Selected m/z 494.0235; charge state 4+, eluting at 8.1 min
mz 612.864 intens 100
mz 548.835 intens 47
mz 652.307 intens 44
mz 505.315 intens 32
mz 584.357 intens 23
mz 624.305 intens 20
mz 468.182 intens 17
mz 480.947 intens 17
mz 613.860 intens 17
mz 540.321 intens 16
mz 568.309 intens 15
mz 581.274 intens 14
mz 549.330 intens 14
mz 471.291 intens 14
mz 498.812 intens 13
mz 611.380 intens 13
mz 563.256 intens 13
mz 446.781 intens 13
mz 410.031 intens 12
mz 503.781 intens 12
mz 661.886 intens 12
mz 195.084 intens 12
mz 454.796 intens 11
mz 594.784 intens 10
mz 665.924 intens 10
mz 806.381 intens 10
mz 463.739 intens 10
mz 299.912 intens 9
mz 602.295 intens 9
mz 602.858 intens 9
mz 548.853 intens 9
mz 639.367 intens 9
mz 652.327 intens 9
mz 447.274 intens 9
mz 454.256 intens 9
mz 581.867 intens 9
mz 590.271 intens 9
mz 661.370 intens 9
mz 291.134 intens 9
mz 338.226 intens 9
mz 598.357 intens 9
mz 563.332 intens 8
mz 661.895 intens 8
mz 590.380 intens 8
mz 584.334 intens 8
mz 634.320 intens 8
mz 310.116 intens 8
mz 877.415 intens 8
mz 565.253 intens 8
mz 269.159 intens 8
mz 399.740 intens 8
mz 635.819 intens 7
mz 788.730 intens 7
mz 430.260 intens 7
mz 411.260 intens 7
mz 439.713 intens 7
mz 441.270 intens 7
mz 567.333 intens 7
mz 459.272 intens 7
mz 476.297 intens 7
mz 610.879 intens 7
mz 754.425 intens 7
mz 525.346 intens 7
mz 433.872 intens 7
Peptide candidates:
#1 LGTHGDAPGASPAARKPLRT [90%]
Elemental formula: C84H141N29O26
Monoisotopic mass: 1972.0603 Da
Matched intensity: 41%
Bond coverage: 8 of 19
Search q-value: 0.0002
Protein's organism: Mus musculus
Measured neutral mass: 1972.065 Da
Explained peaks:
* 291.13 = b6 2+
* 310.12 = internal HGD
* 441.27 = y13 3+
* 505.32 = y9 2+
* 540.32 = y10-NH3 2+
* 548.84 = y10 2+
* 563.26 = b6-H2O
* 581.27 = b6
* 584.36 = y11 2+
* 602.30 = b14 2+
* 612.86 = y12 2+
* 652.31 = b7
* 754.43 = y15 2+
* 806.38 = b9
* 877.42 = b10

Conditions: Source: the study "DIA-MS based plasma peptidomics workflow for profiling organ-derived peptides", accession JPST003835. Sample from Mus musculus. No protease was used to prepare these peptides. Mass spectrometer used: timsTOF HT.